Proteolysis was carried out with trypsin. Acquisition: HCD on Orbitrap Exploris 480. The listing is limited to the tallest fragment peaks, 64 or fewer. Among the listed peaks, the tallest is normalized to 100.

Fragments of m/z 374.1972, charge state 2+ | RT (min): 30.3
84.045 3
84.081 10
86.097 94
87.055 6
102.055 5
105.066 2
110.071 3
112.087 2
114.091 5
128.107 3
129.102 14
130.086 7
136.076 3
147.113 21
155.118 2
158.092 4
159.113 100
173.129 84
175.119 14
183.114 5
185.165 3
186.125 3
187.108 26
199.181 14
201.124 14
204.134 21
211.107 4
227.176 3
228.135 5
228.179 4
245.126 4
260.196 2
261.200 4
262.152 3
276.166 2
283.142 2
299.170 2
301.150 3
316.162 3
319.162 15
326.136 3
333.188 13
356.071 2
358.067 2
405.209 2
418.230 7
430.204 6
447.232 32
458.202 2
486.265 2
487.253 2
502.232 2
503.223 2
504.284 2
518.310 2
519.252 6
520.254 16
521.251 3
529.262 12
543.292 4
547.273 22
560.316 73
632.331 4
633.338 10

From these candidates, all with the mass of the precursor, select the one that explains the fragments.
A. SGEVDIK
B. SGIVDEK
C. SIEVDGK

Chosen: C (SIEVDGK).

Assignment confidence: very strong, 99%
What each peak is: 147.113: y1 +K, 204.134: y2 +G, 319.162: y3 +D, 418.230: y4 +V, 547.273: y5 +E, 201.124: b2 +SI, 129.102: y1-H2O, 130.086: y1-NH3, 186.125: y2-H2O, 187.108: y2-NH3, 301.150: y3-H2O, 529.262: y5-H2O, 183.114: b2-H2O, 173.129: a2, 84.045: imm(E-H2O), 84.081: imm(K-NH3), 86.097: imm(L/I), 102.055: imm(E)